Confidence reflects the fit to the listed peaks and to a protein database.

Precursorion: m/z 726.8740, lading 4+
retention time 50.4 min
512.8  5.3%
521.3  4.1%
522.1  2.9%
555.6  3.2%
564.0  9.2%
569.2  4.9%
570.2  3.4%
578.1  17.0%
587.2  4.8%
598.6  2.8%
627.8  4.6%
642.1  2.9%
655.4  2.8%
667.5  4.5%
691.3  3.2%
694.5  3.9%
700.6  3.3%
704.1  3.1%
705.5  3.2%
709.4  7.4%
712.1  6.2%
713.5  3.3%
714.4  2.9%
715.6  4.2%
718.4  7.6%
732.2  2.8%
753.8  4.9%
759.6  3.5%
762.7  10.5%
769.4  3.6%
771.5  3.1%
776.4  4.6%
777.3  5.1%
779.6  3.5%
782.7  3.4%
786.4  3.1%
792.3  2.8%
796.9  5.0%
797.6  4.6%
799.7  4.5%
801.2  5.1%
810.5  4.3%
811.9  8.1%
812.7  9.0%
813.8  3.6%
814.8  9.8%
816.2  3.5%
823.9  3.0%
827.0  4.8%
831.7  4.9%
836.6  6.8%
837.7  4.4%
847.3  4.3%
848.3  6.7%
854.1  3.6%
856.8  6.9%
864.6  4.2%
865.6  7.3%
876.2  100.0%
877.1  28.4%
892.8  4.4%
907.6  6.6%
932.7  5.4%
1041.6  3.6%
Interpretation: ANSDKIALNNIGAVTNALDLMMEKDSR (0.90)
Precursor error: +6.5 ppm
Backbone bonds with an ion: 4 of 26
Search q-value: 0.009
Source protein: Pyruvate dehydrogenase (pdhB, Q4AAL7)
Position in protein: 2-28
Species: Mesomycoplasma hyopneumoniae
Residues the ladder does not order: A1-N10, G12-A13, T15-R27
Fragment ions:
m/z 578.1: b11++
m/z 762.7: y13++
m/z 811.9: y14++
m/z 876.2: y16++
m/z 1041.6: b10

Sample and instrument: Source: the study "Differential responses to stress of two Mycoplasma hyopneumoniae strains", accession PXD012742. Organisms in this study: Mesomycoplasma hyopneumoniae J and Mesomycoplasma hyopneumoniae 7448. Experimental condition: strain: 7448; treatment: control (no stress). Digestion: trypsin. Spectra from LTQ Orbitrap Elite, fragmentation method CID. Fragment m/z values are accurate only to about 0.5.